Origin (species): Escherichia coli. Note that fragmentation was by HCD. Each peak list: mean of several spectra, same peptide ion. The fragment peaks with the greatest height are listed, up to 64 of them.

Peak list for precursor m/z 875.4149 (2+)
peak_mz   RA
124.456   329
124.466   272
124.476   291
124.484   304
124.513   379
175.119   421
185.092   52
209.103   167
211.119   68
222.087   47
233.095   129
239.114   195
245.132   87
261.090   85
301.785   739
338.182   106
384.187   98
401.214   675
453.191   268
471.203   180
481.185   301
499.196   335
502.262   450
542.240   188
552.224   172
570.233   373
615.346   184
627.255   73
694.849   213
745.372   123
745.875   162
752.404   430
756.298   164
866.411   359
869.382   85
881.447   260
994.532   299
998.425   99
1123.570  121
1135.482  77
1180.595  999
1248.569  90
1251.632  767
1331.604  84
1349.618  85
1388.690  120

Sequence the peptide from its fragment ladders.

The uncharged mass of the precursor at m/z 875.4149 (2+) is 1748.815 Da.

y fragments, read from the C-terminus, starting with one water and one proton (19.018):
y1 175.119: +156.101 = R
y3 401.214: +226.095 = perhaps E + P (order unknown)
y4 502.262: +101.048 = T
y5 615.346: +113.084 = L/I
y6 752.404: +137.058 = H
y7 881.447: +129.043 = E
y8 994.532: +113.085 = L/I
y9 1123.570: +129.038 = E
y10 1180.595: +57.025 = G
y11 1251.632: +71.037 = A
y12 1388.690: +137.058 = H
From the last y ion up to MH+: 361.13 = a gap, not read here

For the b series, read from the N-terminus and start from a proton (1.007):
b2 261.090: +260.083 = perhaps E + M (order unknown)
b4 499.196: +238.106 = perhaps H + T (order unknown)
b5 570.233: +71.037 = A
b6 627.255: +57.022 = G
b7 756.298: +129.043 = E
b8 869.382: +113.084 = L/I
b9 998.425: +129.043 = E
b10 1135.482: +137.057 = H
b11 1248.569: +113.087 = L/I
b12 1349.618: +101.049 = T
The whole peptide (MH+ - H2O) lies 382.19 above the last b ion, matching a gap, not read here

The complement of y 1388.690 lies 101.05 from b 261.090: T

That gives [260.083 Da]THAGELEHLT[226.095 Da]R; these steps do not settle the rest. I and L are not distinguished.

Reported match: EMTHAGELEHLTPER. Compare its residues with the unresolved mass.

Gap 260.083 -> EM (260.083)
Gap 226.095 -> PE (226.095)
Peptide mass: 1748.815 Da (calculated).

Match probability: 99%
Ions assigned: 175.119 is y1, 209.103 is int(HA), 211.119 is int(TH-CO), 233.095 is a2, 239.114 is int(TH), 261.090 is b2, 384.187 is y3-NH3, 401.214 is y3, 471.203 is a4, 481.185 is b4-H2O, 499.196 is b4, 502.262 is y4, 542.240 is a5, 552.224 is b5-H2O, 570.233 is b5, 615.346 is y5, 627.255 is b6, 694.849 is y12^2, 745.372 is y13^2, 745.875 is y13^2 isotope, 752.404 is y6, 756.298 is b7, 866.411 is parent-H2O^2, 869.382 is b8, 881.447 is y7, 994.532 is y8, 998.425 is b9, 1123.570 is y9, 1135.482 is b10, 1180.595 is y10, 1248.569 is b11, 1251.632 is y11, 1331.604 is b12-H2O, 1349.618 is b12, 1388.690 is y12